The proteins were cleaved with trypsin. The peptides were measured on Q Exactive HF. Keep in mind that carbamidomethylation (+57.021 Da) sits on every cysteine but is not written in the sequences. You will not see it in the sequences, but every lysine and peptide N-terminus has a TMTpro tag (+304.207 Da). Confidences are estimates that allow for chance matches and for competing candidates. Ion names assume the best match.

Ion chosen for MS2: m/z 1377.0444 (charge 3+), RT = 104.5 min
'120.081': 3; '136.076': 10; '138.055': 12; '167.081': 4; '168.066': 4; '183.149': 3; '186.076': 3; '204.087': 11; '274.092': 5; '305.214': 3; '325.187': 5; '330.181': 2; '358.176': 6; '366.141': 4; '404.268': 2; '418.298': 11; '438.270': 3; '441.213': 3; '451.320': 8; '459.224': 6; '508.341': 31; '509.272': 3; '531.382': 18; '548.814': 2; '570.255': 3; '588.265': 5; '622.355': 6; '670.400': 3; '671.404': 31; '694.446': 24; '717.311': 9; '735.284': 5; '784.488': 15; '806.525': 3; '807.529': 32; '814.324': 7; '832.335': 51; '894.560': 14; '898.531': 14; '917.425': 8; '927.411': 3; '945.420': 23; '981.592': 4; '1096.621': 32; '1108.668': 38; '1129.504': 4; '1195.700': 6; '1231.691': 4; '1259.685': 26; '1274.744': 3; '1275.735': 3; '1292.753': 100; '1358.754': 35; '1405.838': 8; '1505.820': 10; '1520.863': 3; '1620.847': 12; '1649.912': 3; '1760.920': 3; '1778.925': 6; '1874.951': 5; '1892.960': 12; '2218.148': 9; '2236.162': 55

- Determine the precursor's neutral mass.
  The neutral mass is 4128.111 Da, from (m/z − 1.00728) × 3.

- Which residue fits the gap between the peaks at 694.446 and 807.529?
  The distance between the peaks is 113.083, which fits the residue mass of leucine or isoleucine (L/I), 113.084.

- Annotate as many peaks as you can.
  451.320: y1, 508.341: y2, 671.404: y3, 784.488: y4, 898.531: y5, 1108.668: y7, 1195.700: y8, 1292.753: y9, 1405.838: y10, 1520.863: y11, 1649.912: y12, 418.298: b1, 531.382: b2, 694.446: b3, 807.529: b4, 894.560: b5, 981.592: b6, 1096.621: b7, 1259.685: b8, 1358.754: b9, 1505.820: b10, 1620.847: b11, 1778.925: b13, 1892.960: b14, 1274.744: y9-H2O, 1275.735: y9-NH3, 1760.920: b13-H2O, 1874.951: b14-H2O, 1231.691: a8, 325.187: PLN internal, 358.176: PPY internal, 438.270: PLNL internal, 459.224: PPYT internal, 509.272: PSPLN internal, 588.265: PPYTE internal, 622.355: PSPLNL internal, 717.311: PPYTEE internal, 735.284: PYTEED internal, 120.081: imm F, 136.076: imm Y, 305.214: cleaved tag

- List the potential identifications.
  LIYISSDYVFDGTNPPYTEEDIPSPLNLYGK [confident, 99%]